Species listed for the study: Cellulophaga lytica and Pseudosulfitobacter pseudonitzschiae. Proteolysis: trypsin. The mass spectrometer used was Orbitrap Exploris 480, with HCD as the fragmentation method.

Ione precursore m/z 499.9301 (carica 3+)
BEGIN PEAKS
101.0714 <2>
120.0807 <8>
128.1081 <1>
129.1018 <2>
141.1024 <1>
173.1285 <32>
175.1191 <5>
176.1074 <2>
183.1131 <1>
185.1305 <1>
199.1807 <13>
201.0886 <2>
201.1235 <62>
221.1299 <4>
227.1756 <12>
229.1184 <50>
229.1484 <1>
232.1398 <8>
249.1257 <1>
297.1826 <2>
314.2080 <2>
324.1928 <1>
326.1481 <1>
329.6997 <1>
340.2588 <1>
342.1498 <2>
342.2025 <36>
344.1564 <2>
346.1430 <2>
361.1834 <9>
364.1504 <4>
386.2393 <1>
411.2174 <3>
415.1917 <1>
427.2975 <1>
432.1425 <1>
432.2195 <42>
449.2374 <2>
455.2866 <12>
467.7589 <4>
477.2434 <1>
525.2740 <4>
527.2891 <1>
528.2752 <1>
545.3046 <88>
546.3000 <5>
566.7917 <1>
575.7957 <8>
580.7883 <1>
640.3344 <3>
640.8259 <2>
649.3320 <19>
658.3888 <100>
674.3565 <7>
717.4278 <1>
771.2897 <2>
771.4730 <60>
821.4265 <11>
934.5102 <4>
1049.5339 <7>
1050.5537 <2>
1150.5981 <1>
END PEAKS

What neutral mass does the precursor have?
It is 1496.768 Da, since (m/z − 1.00728) × 3 gives that value.

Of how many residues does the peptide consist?
12 residues.

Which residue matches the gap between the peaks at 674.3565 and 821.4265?
The step is 147.0700; phenylalanine (F) has residue mass 147.0684 and matches it.

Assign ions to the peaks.
175.1191 y1, 546.3000 y4, 674.3565 y5, 821.4265 y6, 411.2174 y6^2, 934.5102 y7, 467.7589 y7^2, 1049.5339 y8, 525.2740 y8^2, 575.7957 y9^2, 649.3320 y10^2, 201.1235 b2, 449.2374 b4, 566.7917 y9-H2O^2, 183.1131 b2-H2O, 173.1285 a2, 364.1504 internal FTD, 101.0714 imm(Q), 120.0807 imm(F)

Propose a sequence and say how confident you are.
  TVFTDLFQNKER 99%
Likely also present: DIILLAEGR (2+, m/z 500.30): 229.1184 b2, 232.1398 y2, 342.2025 b3, 361.1834 y3, 432.2195 y4, 455.2866 b4, 545.3046 y5, 658.3888 y6, 771.4730 y7